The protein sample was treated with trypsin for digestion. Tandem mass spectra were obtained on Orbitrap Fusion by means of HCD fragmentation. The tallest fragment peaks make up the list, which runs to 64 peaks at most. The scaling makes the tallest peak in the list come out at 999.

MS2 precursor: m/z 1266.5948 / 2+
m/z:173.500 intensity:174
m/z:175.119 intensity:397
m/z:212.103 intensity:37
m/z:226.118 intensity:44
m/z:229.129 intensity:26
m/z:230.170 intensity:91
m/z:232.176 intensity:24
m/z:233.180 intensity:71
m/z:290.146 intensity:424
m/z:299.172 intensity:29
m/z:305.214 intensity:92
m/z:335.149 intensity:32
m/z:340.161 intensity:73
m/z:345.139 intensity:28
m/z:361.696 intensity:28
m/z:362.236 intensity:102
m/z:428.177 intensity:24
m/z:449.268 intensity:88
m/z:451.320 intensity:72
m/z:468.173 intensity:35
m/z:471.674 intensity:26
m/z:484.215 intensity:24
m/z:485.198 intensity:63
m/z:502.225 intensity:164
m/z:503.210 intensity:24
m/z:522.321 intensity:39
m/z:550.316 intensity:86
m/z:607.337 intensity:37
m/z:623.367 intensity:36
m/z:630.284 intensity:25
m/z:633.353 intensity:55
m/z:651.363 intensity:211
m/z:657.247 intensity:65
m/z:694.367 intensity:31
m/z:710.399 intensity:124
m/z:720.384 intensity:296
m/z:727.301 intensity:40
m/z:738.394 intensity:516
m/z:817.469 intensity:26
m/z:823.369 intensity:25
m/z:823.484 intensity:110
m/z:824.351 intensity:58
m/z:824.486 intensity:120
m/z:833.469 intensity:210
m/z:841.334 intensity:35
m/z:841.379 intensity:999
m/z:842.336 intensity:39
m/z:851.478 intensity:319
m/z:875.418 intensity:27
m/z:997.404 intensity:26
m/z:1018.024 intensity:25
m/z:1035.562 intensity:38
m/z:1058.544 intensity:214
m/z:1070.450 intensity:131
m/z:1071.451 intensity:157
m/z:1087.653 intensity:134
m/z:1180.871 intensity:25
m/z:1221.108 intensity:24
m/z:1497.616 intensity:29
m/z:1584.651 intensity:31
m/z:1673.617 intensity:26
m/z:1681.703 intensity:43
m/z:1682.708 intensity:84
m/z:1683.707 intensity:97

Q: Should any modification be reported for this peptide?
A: Yes, it bears a TMTpro tag on the N-terminus.

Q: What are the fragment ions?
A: 175.119 y1 +R, 290.146 y2 +D, 502.225 y4 +PD, 630.284 y5 +Q, 841.379 y7 +PN, 1070.450 y10 +GGD, 1497.616 y14, 1584.651 y15 +S, 1681.703 y16 +P, 362.236 b1 +(tmtpro)-G, 449.268 b2 +S, 550.316 b3 +T, 651.363 b4 +T, 738.394 b5 +S, 851.478 b6 +I, 1035.562 b8 +PS, 484.215 y4-H2O, 485.198 y4-NH3, 727.301 y6-NH3, 823.369 y7-H2O, 824.351 y7-NH3, 633.353 b4-H2O, 720.384 b5-H2O, 833.469 b6-H2O, 522.321 a3, 623.367 a4, 710.399 a5, 823.484 a6, 212.103 int. PN, 226.118 int. PQ, 340.161 int. PNQ, 428.177 int. PQSD, 305.214 cleaved tag, 1071.451 y10 13C, 1682.708 y16 13C, 1683.707 y16 13C2

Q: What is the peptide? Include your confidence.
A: (tmtpro)-GSTTSIPSPQSDGGDPNQPDDR [secure]

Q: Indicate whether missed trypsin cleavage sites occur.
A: There are none.

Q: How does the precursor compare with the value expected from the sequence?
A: The theoretical value, m/z 1266.5921, yields a relative error of +2.1 ppm.